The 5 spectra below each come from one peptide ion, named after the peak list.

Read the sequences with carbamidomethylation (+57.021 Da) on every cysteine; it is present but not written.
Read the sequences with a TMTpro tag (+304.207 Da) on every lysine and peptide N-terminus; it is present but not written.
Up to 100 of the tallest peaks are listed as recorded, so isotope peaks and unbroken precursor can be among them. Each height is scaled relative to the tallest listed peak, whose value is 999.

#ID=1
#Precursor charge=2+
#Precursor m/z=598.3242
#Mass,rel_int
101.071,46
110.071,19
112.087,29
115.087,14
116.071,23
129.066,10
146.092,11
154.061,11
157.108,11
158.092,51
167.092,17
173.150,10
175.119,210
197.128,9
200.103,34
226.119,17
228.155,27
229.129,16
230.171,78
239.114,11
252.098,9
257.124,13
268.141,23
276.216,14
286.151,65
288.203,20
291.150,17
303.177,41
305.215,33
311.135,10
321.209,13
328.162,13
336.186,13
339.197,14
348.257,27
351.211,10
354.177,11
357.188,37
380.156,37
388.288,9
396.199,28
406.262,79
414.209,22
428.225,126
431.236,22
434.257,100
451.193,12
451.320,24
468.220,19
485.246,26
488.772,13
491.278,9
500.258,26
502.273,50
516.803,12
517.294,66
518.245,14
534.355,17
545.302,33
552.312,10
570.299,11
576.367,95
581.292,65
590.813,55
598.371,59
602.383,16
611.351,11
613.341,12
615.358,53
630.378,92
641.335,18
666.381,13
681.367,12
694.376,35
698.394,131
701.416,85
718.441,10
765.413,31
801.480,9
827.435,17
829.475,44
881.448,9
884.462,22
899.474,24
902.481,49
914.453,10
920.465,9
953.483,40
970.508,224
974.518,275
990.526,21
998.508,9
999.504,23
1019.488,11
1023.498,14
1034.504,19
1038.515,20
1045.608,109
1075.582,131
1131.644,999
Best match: EM(ox)IAQQR (prob. 0.99)
Mods: oxidation on M2
Matched intensity: 30%
Bond coverage: 6 of 6
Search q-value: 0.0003
Organism: Homo sapiens
Order not shown by the fragments: none
Marked peaks: 101.071 (immonium Q), 112.087 (immonium R-NH3), 157.108 (y1-H2O), 158.092 (y1-NH3), 175.119 (y1), 286.151 (y2-NH3), 303.177 (y2), 305.215 (tag ion), 406.262 (a1), 414.209 (y3-NH3), 431.236 (y3), 434.257 (b1), 485.246 (y4-NH3), 502.273 (y4), 517.294 (b2-CH4SO), 581.292 (b2), 615.358 (y5), 630.378 (b3-CH4SO), 666.381 (a3), 694.376 (b3), 698.394 (y6-CH4SO), 701.416 (b4-CH4SO), 765.413 (b4), 829.475 (b5-CH4SO)

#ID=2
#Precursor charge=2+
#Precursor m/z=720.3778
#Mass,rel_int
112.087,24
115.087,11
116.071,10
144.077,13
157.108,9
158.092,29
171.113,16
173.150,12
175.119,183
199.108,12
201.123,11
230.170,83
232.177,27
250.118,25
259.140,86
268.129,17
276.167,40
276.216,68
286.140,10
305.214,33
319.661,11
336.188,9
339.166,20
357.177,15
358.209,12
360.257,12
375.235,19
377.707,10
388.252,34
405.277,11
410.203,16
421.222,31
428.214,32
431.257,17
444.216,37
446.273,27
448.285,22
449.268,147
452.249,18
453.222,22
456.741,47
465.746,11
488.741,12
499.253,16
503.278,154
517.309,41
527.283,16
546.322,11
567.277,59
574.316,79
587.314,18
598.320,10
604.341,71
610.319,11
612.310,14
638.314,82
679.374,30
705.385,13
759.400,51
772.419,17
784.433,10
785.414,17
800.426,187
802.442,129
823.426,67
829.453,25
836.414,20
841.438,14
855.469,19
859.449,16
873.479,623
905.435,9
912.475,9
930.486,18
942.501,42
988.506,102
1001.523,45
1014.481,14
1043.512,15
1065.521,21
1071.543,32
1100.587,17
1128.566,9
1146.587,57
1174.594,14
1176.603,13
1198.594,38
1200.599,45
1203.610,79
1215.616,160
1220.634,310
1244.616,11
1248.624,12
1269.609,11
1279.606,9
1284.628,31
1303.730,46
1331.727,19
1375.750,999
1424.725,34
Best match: M(ox)DAPTSAAVTR (prob. 0.99)
Mods: oxidation on M1
Matched intensity: 41%
Bond coverage: 10 of 10
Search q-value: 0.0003
Order not shown by the fragments: none
Marked peaks: 112.087 (immonium R-NH3), 157.108 (y1-H2O), 158.092 (y1-NH3), 175.119 (y1), 259.140 (y2-NH3), 268.129 (internal-PTS-H2O), 276.167 (y2), 286.140 (internal-PTS), 305.214 (tag ion), 357.177 (internal-APTS), 358.209 (y3-NH3), 375.235 (y3), 428.214 (internal-PTSAA), 446.273 (y4), 452.249 (b1), 503.278 (b2-CH4SO), 517.309 (y5), 527.283 (internal-PTSAAV), 567.277 (b2), 574.316 (b3-CH4SO), 587.314 (y6-NH3), 604.341 (y6), 610.319 (a3), 638.314 (b3), 705.385 (y7), 772.419 (b5-CH4SO), 784.433 (y8-H2O), 785.414 (y8-NH3), 802.442 (y8), 836.414 (b5), 855.469 (y9-H2O), 859.449 (b6-CH4SO), 873.479 (y9), 905.435 (b6-H2O), 930.486 (b7-CH4SO), 988.506 (y10), 1001.523 (b8-CH4SO), 1065.521 (b8), 1100.587 (b9-CH4SO), 1146.587 (b9-H2O)

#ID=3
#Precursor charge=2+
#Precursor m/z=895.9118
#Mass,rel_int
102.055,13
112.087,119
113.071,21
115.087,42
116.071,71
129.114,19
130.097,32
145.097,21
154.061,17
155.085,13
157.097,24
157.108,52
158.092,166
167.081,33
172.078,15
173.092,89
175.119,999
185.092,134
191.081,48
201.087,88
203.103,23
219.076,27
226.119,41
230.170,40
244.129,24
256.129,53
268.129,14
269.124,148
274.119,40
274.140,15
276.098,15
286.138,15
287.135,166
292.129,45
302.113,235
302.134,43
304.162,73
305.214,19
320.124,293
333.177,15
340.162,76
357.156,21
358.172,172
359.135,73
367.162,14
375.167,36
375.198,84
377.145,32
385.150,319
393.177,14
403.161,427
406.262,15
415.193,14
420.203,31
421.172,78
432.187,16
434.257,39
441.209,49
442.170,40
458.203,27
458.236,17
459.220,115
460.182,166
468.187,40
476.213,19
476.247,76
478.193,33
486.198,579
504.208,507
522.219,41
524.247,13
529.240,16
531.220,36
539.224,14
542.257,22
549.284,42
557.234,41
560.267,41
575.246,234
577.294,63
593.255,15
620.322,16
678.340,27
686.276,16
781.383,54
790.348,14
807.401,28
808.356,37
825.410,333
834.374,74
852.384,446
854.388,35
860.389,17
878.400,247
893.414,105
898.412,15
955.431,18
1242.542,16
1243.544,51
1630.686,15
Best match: EDAYDGVTSENMR (prob. 0.98)
Mods: only the fixed ones
Matched intensity: 20%
Bond coverage: 7 of 12
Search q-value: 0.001
Organism: Homo sapiens
Order not shown by the fragments: Y4-D5, V7-E10, N11-M12
Marked peaks: 102.055 (immonium E), 112.087 (immonium R-NH3), 129.114 (immonium R), 157.108 (y1-H2O), 158.092 (y1-NH3), 175.119 (y1), 305.214 (tag ion), 406.262 (a1), 420.203 (y3), 434.257 (b1), 549.284 (b2), 620.322 (b3), 893.414 (y8), 898.412 (b5), 955.431 (b6), 1242.542 (y11)

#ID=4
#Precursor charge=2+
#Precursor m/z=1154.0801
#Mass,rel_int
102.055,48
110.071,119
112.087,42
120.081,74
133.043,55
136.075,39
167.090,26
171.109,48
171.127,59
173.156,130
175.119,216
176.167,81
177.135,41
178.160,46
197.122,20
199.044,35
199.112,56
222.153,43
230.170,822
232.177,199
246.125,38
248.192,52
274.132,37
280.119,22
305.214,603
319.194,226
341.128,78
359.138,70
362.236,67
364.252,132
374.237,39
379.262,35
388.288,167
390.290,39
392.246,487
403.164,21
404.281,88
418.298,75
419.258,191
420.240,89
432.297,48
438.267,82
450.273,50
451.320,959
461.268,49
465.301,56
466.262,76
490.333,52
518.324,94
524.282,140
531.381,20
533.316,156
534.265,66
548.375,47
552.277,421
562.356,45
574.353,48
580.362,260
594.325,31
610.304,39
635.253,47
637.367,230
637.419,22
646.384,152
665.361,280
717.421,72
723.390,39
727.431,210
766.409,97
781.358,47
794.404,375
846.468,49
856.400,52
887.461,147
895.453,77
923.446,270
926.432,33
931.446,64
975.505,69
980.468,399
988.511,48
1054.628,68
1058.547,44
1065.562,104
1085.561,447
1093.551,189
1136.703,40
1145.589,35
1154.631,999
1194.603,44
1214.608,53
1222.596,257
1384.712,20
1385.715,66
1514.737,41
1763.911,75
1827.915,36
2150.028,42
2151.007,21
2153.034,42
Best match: SCLEEGLEPTCFEK (prob. 0.99)
Mods: only the fixed ones
Matched intensity: 52%
Bond coverage: 13 of 13
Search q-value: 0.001
Organism: Homo sapiens
Order not shown by the fragments: none
Marked peaks: 102.055 (immonium E), 120.081 (immonium F), 133.043 (immonium C(cam)), 305.214 (tag ion), 341.128 (internal-PTC-H2O), 359.138 (internal-PTC), 364.252 (a1), 392.246 (b1), 403.164 (internal-CLE), 451.320 (y1), 524.282 (a2), 534.265 (b2-H2O), 552.277 (b2), 562.356 (y2-H2O), 580.362 (y2), 635.253 (internal-PTCFE), 637.367 (a3), 665.361 (b3), 727.431 (y3), 766.409 (a4), 794.404 (b4), 887.461 (y4), 895.453 (a5), 923.446 (b5), 980.468 (b6), 988.511 (y5), 1065.562 (a7), 1085.561 (y6), 1093.551 (b7), 1194.603 (a8), 1214.608 (y7), 1222.596 (b8), 1384.712 (y9)

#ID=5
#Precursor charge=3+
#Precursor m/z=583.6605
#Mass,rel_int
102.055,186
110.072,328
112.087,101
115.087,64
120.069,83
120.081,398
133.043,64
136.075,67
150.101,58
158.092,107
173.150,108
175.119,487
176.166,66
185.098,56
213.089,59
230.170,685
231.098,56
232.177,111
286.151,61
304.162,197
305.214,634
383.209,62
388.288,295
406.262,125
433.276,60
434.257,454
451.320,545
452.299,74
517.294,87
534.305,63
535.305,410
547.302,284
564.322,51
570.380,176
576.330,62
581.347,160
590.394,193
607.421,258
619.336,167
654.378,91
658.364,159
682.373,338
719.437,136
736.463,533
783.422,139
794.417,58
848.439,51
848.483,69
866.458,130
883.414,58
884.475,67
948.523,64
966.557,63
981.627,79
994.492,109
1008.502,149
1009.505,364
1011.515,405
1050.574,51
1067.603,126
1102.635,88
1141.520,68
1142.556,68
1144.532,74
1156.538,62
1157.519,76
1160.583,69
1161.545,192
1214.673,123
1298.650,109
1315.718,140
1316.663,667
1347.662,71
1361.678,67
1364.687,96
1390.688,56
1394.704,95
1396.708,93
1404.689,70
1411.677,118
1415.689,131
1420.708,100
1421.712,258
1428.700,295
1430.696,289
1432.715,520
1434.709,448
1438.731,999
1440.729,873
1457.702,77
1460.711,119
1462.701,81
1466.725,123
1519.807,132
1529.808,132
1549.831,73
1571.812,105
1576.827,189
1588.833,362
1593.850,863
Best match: ETFTTEERK (prob. 0.99)
Mods: only the fixed ones
Matched intensity: 30%
Bond coverage: 8 of 8
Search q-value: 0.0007
Organism: Homo sapiens
Order not shown by the fragments: none
Marked peaks: 102.055 (immonium E), 112.087 (immonium R-NH3), 120.081 (immonium F), 305.214 (tag ion), 406.262 (a1), 434.257 (b1), 451.320 (y1), 517.294 (b2-H2O), 534.305 (y6 2+), 535.305 (b2), 590.394 (y2-NH3), 607.421 (y2), 654.378 (a3), 658.364 (y8 2+), 682.373 (b3), 719.437 (y3-NH3), 736.463 (y3), 783.422 (b4), 848.483 (y4-NH3), 866.458 (b5-H2O), 884.475 (b5), 966.557 (y5), 1050.574 (y6-NH3), 1067.603 (y6), 1142.556 (b7), 1214.673 (y7), 1298.650 (b8), 1315.718 (y8)

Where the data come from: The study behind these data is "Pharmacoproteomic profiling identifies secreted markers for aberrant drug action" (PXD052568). organism=Homo sapiens. The sample was digested using trypsin.